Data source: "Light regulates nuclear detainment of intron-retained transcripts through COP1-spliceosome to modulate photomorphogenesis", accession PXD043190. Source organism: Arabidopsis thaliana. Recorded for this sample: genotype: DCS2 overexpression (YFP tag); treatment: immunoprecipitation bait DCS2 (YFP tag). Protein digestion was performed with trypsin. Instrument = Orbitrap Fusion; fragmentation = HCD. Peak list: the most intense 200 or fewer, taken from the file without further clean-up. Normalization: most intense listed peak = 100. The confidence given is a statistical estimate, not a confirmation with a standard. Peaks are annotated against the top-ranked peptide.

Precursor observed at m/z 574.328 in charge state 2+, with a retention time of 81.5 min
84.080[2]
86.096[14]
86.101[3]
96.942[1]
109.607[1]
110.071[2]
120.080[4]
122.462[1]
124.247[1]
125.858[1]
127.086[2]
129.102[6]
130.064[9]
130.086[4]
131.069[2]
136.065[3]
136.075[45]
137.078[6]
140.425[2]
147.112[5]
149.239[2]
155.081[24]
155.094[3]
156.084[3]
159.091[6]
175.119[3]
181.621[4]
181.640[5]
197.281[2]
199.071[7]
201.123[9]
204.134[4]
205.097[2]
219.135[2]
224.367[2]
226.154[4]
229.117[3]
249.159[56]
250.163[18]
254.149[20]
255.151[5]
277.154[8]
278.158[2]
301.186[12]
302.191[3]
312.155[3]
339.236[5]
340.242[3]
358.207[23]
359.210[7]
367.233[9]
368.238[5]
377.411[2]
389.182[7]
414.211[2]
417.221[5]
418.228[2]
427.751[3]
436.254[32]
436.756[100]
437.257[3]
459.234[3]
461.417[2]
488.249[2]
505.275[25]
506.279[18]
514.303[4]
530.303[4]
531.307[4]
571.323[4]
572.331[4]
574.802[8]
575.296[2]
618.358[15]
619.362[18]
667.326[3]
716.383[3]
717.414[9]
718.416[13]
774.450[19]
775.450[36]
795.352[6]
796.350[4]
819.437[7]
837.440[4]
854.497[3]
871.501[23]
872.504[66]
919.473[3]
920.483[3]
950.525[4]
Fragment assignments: 84.080 [imm. K-NH3], 86.096 [imm. L/I], 120.080 [imm. F], 129.102 [y1-H2O+], 130.086 [y1-NH3+], 136.075 [imm. Y], 137.078 [imm. Y M+1], 147.112 [y1+], 204.134 [y2+], 249.159 [a2+], 250.163 [a2+ M+1], 254.149 [int(PGV)], 255.151 [int(PGV) M+1], 277.154 [b2+], 278.158 [b2+ M+1], 301.186 [y3+], 302.191 [y3+ M+1], 358.207 [y4+], 359.210 [y4+ M+1], 367.233 [int(PGVI)], 436.254 [y9++], 488.249 [y5-NH3+], 505.275 [y5+], 514.303 [int(PGVIF)], 571.323 [int(PGVIFG)], 618.358 [y6+], 774.450 [y8+], 871.501 [y9+]
Match: LYPGVIFGPGK [0.99]
Modified residues: none; Elemental formula: C57H86N12O13; Matched intensity: 44%; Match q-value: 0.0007; Neutral mass: 1146.641 Da; Cleavage: one end was not made by the enzyme; Order taken from the database: L1-Y2, G4-V5